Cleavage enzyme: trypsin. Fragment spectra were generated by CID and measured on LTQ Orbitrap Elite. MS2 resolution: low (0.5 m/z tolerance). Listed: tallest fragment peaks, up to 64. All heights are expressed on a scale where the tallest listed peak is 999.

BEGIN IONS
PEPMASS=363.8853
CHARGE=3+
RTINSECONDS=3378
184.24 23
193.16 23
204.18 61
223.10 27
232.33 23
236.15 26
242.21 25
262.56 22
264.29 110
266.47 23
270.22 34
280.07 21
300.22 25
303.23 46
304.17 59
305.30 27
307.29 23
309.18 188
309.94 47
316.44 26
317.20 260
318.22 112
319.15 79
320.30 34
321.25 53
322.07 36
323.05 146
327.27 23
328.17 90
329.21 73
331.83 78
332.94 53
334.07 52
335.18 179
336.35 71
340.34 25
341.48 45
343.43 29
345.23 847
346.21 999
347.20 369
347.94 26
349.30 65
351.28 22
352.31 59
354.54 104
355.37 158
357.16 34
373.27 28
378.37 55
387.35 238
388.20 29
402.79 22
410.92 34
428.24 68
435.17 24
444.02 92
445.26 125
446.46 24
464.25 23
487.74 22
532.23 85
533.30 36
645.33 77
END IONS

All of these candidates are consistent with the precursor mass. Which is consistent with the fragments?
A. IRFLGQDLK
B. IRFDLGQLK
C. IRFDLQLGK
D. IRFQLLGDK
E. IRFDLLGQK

Answer: C, IRFDLQLGK. Count of matched b and y ions: 2 for A, 11 for B, 13 for C, 5 for D and 10 for E.

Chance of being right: 0.98
Labelled peaks: y_2 = 204.18, y_3 = 317.20, y_4 = 445.26, b_2 = 270.22, b_4 = 532.23, b_5 = 645.33, b_5++ = 323.05, b_6++ = 387.35, b_7++ = 444.02, y_6-H2O++ = 328.17, a_2 = 242.21, b_4 isotope = 533.30